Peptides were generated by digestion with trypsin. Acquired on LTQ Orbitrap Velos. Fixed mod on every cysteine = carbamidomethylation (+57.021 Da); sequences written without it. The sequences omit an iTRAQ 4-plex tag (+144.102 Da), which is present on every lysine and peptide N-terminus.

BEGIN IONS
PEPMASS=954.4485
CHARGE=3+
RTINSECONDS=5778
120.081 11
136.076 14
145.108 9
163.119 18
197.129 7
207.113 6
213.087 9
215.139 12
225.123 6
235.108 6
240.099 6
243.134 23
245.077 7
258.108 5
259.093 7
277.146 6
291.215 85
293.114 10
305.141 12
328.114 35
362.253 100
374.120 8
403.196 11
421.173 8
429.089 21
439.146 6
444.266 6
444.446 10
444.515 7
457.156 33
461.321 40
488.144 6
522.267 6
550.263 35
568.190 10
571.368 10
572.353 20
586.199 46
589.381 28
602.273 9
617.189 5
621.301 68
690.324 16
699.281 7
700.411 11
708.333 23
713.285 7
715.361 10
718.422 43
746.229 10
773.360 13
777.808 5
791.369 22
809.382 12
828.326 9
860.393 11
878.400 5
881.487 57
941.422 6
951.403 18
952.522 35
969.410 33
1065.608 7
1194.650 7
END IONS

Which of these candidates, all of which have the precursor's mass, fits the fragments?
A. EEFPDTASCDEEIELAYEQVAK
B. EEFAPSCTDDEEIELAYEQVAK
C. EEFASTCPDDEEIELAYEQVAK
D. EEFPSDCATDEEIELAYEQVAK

Option C: EEFASTCPDDEEIELAYEQVAK.

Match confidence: 0.99
Peaks accounted for:
- 120.081: imm. F
- 136.076: imm. Y
- 207.113: int AY-CO
- 213.087: int PD
- 215.139: int EI-CO
- 225.123: int EI-H2O
- 235.108: int AY
- 240.099: int EQ-H2O
- 243.134: int EI
- 245.077: int DE
- 258.108: int EQ
- 259.093: int EE
- 291.215: y1
- 293.114: int YE
- 328.114: int PDD
- 362.253: y2
- 374.120: int DEE
- 403.196: b2
- 421.173: int YEQ
- 457.156: int PDDE
- 461.321: y3
- 488.144: int CPDD
- 522.267: a3
- 550.263: b3
- 571.368: y4-H2O
- 572.353: y4-NH3
- 586.199: int PDDEE
- 589.381: y4
- 621.301: b4
- 690.324: b5-H2O
- 699.281: int PDDEEI
- 700.411: y5-H2O
- 708.333: b5
- 718.422: y5
- 791.369: b6-H2O
- 809.382: b6
- 881.487: y6
- 941.422: a7
- 951.403: b7-H2O
- 952.522: y7
- 969.410: b7
- 1065.608: y8
- 1194.650: y9